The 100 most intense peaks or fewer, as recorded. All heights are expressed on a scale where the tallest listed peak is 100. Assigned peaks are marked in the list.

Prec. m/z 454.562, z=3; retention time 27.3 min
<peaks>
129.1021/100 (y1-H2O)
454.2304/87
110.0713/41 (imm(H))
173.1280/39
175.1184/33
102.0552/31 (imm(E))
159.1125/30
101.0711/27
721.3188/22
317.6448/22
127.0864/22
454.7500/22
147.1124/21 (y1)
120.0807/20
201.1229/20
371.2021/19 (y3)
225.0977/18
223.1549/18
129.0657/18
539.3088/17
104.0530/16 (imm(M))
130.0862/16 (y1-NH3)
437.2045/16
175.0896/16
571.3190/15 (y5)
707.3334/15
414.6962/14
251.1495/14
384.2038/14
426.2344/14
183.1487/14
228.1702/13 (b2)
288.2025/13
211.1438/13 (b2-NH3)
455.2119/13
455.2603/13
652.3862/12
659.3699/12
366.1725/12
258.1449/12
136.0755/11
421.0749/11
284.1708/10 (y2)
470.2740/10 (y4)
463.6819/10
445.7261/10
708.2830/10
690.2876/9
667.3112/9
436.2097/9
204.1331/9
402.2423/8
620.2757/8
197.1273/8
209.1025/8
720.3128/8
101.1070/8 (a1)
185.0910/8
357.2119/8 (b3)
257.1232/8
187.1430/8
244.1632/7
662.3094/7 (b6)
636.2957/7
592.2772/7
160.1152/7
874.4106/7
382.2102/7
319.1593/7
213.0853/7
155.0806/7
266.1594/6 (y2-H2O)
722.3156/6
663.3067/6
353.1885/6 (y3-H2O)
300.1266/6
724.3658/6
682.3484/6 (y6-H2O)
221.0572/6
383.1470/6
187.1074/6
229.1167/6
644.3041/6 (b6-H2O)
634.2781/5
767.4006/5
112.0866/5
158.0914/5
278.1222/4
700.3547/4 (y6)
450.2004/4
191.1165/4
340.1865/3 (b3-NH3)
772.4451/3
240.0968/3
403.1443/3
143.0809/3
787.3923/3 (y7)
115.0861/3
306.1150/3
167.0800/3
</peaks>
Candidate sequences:
1) KVEMSSETVSHK	99%
PTMs: none
Molecular formula: C56H96N16O21S
Share of listed intensity explained: 28%
Bond coverage: 9 of 11
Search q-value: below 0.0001
Protein's organism: Mus musculus
Neutral mass: 1360.664 Da

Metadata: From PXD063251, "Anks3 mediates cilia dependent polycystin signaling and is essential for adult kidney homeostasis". The sample comes from Mus musculus. Recorded for this sample: strain: Pkd1 flox/flox; Pax8rtTA; TetOCre; material: primary kidney cell culture; extract: anti-Anks3 immunoprecipitate, 75 kDa gel band. The enzyme used for digestion was trypsin. The measurements were made on Q Exactive Plus.